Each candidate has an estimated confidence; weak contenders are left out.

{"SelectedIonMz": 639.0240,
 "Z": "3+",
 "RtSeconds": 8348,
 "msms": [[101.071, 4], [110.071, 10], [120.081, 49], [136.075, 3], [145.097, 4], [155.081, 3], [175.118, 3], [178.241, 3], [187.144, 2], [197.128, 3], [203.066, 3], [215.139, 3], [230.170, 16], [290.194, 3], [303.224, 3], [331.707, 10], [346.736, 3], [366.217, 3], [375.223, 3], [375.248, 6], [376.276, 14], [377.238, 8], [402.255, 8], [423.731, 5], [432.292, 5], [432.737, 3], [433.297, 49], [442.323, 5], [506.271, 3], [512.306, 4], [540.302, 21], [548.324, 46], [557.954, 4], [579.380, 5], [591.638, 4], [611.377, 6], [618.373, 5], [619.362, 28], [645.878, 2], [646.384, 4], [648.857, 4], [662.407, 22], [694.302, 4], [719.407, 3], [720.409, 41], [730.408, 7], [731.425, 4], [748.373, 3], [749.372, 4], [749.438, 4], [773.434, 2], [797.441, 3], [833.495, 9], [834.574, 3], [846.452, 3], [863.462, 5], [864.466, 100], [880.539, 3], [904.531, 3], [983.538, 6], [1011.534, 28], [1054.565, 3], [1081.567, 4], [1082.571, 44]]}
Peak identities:
376.28: y1
433.30: y2
548.32: y3
619.36: y4
720.41: y5
833.50: y6
904.53: y7
402.26: b2
662.41: b4
749.44: b5
864.47: b6
1011.53: b7
1082.57: b8
731.43: b5-18
846.45: b6-18
303.22: a1
983.54: a7
187.14: int IT-28
197.13: int IT-18
203.07: int SD
215.14: int IT
120.08: imm. F
230.17: intact tag
Sequence: [TMT6plex]-TAFISDFAITADGK[TMT6plex]
Estimated probability: 0.99
Mods: a TMT 6/10/11-plex tag on the N-terminus and a TMT 6/10/11-plex tag on K14
Chemical formula: C82[13C]8H141N17[15N]2O26
Calculated mass: 1914.0504 Da
Explained intensity: 72%
Bonds covered: 11 of 13
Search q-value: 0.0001
From protein: Inter-alpha-trypsin inhibitor heavy chain H1 (ITIH1, A0ABI8AD18)
Protein positions: 93-106
Taxon: Felis catus

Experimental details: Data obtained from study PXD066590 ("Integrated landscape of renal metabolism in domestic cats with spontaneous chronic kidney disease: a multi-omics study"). Sampled organism(s): Felis catus. Experimental condition: material: kidney medulla. Enzyme: trypsin. Which instrument? Orbitrap Fusion Lumos.